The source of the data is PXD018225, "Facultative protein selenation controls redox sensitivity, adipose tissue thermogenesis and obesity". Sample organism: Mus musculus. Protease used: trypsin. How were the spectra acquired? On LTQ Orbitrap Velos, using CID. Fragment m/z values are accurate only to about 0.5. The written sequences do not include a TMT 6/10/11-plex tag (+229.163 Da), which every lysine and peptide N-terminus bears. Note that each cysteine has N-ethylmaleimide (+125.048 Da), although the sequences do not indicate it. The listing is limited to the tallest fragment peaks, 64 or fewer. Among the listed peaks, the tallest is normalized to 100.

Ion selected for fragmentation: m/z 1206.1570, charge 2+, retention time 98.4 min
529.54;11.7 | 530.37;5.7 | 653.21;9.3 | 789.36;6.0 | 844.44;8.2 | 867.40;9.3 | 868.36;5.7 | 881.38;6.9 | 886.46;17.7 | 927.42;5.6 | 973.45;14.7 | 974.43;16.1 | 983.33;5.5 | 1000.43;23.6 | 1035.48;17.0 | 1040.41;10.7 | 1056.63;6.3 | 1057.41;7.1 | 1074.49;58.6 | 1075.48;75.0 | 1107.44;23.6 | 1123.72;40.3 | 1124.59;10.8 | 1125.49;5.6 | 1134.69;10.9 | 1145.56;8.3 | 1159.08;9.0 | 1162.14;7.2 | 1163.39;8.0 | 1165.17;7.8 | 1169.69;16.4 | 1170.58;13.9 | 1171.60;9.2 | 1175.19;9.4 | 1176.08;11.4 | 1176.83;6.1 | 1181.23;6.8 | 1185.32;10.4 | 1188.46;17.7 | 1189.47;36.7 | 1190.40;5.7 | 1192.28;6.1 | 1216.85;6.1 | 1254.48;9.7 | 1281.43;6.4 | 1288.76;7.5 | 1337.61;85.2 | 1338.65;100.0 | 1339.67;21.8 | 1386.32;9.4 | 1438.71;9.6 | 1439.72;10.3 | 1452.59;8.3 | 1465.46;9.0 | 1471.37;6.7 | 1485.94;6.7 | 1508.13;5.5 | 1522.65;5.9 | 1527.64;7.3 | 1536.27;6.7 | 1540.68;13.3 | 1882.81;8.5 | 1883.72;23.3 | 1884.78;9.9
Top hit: LWPFVSDPAPVPSSQAAVSAR (0.99)
Modified residues: only the fixed ones; Calculated mass: 2410.2848 Da; Precursor error: +6.1 ppm; Share of listed intensity explained: 27%; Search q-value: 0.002; Source protein: Syntaxin-binding protein 2 (Stxbp2, Q64324); Species: Mus musculus; Precursor neutral mass: 2410.299 Da; Order taken from the database: P3-S6, P8-A9, P10-V11, P12-S13, S14-R21
Fragment matches: 789.36 -> y8, 973.45 -> y10, 1169.69 -> y12, 1337.61 -> y14, 1452.59 -> y15, 1882.81 -> y19, 1035.48 -> y20 2+, 1074.49 -> b7, 1438.71 -> b11, 1522.65 -> y16-NH3, 1056.63 -> b7-H2O, 844.44 -> a5, 1170.58 -> y12 13C, 1439.72 -> b11 13C